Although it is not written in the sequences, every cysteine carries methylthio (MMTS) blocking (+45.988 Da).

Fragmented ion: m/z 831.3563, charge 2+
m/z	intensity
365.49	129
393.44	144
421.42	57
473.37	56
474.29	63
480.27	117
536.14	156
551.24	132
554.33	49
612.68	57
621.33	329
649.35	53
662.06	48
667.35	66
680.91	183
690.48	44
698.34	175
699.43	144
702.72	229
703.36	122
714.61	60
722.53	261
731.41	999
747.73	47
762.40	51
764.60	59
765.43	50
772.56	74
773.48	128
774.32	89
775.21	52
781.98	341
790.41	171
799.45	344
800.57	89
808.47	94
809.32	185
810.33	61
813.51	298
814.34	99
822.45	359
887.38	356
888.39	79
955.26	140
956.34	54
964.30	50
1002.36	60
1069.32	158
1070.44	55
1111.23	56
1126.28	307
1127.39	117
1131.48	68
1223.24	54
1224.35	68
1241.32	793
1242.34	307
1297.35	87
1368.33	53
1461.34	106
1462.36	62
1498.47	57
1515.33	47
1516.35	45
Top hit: VTGYN[Deamidated]GNEQM[Oxidation]ADAFK
Est. probability: 0.95
PTMs: deamidation on N5 and oxidation on M10
Elemental formula: C70H104N18O27S
Calculated monoisotopic mass: 1660.7039 Da
Mass error: -3.5 ppm
Matched intensity: 60%
Bonds covered: 13 of 14
Protein: Malate dehydrogenase (BEMITA_LOCUS7551, A0A7S5HG64)
Organism: Bemisia tabaci
Measured neutral mass: 1660.698 Da
Order not shown by the fragments: E8-Q9
Assigned peaks: [(480.27, "y4"), (536.14, "b5"), (551.24, "y5"), (621.33, "y11++"), (698.34, "y6"), (702.72, "y12++"), (731.41, "y13++"), (781.98, "y14++"), (809.32, "y7-NH3"), (810.33, "y7-NH3 isotope"), (822.45, "precursor-H2O++"), (955.26, "y8"), (956.34, "y8 isotope"), (964.30, "b9"), (1069.32, "y9"), (1070.44, "y9 isotope"), (1111.23, "b10"), (1126.28, "y10"), (1127.39, "y10 isotope"), (1224.35, "y11-NH3"), (1241.32, "y11"), (1242.34, "y11 isotope"), (1297.35, "b12"), (1368.33, "b13"), (1461.34, "y13"), (1462.36, "y13 isotope"), (1498.47, "b14-NH3"), (1515.33, "b14"), (1516.35, "b14 isotope")]

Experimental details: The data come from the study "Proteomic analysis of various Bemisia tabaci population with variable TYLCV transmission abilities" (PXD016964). This sample is of Bemisia tabaci origin. Sample conditions: material: whole adult insects; medium: cotton seedlings. The digestion used trypsin. Data acquired on LTQ Orbitrap Velos. Fragment tolerance: 0.5 m/z.